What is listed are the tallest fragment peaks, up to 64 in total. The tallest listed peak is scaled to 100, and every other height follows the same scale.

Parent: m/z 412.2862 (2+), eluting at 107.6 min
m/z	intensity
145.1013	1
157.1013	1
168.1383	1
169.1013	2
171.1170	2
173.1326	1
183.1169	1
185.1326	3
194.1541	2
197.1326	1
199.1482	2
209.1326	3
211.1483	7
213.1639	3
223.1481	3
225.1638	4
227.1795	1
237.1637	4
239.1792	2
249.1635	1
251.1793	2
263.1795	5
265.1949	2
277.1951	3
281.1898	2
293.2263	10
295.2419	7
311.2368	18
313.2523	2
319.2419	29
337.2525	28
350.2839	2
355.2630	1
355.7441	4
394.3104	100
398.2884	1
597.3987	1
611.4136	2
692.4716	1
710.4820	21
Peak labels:
611.41	y6
710.48	y7 +V
213.16	b2 +LV
692.47	b7
Plausible peptides: {"LVIPLGVL": "65%"}
Precursor neutral mass: 822.558 Da

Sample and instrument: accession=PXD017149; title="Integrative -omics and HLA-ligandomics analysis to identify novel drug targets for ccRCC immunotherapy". This sample is of Homo sapiens origin. Sample details: material: non-tumor kidney tissue; clinical group: non-tumor tissue of ccRCC patient. The analysis was done without digesting the sample with a protease. Fragmentation: CID; instrument: LTQ Orbitrap.